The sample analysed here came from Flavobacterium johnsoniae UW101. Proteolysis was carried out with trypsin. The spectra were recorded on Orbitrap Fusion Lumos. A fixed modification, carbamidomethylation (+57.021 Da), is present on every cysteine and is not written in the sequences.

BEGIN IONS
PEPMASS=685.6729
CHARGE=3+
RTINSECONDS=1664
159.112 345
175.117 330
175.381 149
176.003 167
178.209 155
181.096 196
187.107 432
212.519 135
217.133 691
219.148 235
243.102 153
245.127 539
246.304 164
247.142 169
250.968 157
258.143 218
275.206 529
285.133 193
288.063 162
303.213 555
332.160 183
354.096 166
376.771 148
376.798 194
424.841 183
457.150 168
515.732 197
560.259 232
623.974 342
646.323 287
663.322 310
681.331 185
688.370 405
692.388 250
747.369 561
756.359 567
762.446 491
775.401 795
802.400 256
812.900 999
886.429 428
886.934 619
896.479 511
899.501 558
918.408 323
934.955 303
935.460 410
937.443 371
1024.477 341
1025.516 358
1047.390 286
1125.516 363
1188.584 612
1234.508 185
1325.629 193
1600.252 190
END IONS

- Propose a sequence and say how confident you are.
  VSPFIGEHYEGFSGSSVKK (prob. 99%)

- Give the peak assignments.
  275.21 y2 +KK, 692.39 y7, 896.48 y9 +GF, 1025.52 y10 +E, 1188.58 y11 +Y, 1325.63 y12 +H, 663.32 y12^2+, 756.36 y14^2+ +GE, 812.90 y15^2+ +I, 886.43 y16^2+ +F, 934.96 y17^2+ +P, 187.11 b2 +VS, 159.11 a2, 332.16 int. SPF, 681.33 int. PFIGEH, 886.93 y16^2+ 13C, 935.46 y17^2+ 13C

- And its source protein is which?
  MEROPS peptidase family M16 (Fjoh_3941, A5FCX5), residues 595 to 613.

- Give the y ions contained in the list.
  y2, y7, y9, y10, y11, y12, y14, y15, y16 and y17.

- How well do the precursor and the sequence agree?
  From the calculated m/z, 685.6776, an error of -6.8 ppm follows.

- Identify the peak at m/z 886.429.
  That peak, m/z 886.429, is y16^2+: the last 16 residues (FIGEHYEGFSGSSVKK), charge 2+.